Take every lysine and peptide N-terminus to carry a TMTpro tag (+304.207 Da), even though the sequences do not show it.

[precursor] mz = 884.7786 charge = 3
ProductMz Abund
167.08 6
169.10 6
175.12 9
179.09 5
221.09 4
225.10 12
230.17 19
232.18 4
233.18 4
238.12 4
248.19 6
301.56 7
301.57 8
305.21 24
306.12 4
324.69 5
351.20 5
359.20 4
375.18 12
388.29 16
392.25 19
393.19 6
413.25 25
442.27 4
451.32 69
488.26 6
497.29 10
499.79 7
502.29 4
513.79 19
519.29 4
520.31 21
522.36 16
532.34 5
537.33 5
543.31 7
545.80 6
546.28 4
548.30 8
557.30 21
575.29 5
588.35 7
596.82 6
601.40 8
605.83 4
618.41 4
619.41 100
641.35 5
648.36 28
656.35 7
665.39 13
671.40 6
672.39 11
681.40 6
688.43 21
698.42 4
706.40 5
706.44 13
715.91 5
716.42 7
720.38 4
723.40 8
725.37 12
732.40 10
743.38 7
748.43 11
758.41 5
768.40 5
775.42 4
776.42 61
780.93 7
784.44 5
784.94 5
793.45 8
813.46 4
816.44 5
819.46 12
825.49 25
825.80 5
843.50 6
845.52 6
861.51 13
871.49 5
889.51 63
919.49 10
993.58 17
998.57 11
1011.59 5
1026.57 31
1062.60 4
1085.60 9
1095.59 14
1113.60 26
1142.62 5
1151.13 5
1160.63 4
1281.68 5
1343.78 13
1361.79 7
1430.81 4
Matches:
1. SQQQLHSPALS[Phospho]PAHS[Phospho]PAK (confidence 98%)
PTMs: phosphorylation on S11 and phosphorylation on S15 | Precursor mass error: +0.8 ppm | Intensity explained: 65% | Source protein: Protein bassoon (Bsn, O88737) | Location: 235-252 | Species: Mus musculus | Measured neutral mass: 2651.314 Da | Order not fixed by the main ion series: L10-S11, P12-S15
Peak annotations: 169.10 (int(PA)); 225.10 (int(HS)); 305.21 (cleaved tag); 392.25 (b1); 393.19 (int(HSPA)); 413.25 (y5-H3PO4++); 451.32 (y1); 497.29 (y7-H3PO4++); 502.29 (b2-H2O); 513.79 (b6++); 520.31 (b2); 522.36 (y2); 546.28 (y7++); 548.30 (b7-H2O++); 557.30 (b7++); 596.82 (b8-H2O++); 601.40 (y3-H2O); 605.83 (b8++); 619.41 (y3); 641.35 (b9++); 648.36 (b3); 688.43 (y4-H3PO4); 732.40 (b11-H3PO4++); 748.43 (a4); 758.41 (b4-H2O); 768.40 (y4-H2O); 776.42 (b4); 780.93 (b12-H3PO4++); 816.44 (b13-H3PO4++); 825.49 (y5-H3PO4); 861.51 (a5); 871.49 (b5-H2O); 889.51 (b5); 993.58 (y7-H3PO4); 998.57 (a6); 1026.57 (b6); 1085.60 (a7); 1095.59 (b7-H2O); 1113.60 (b7); 1281.68 (b9)

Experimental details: The sample under study is from Mus musculus. Recorded for this sample: material: brain. enzyme=trypsin. The mass spectrometer used was Q Exactive HF, with HCD as the fragmentation method.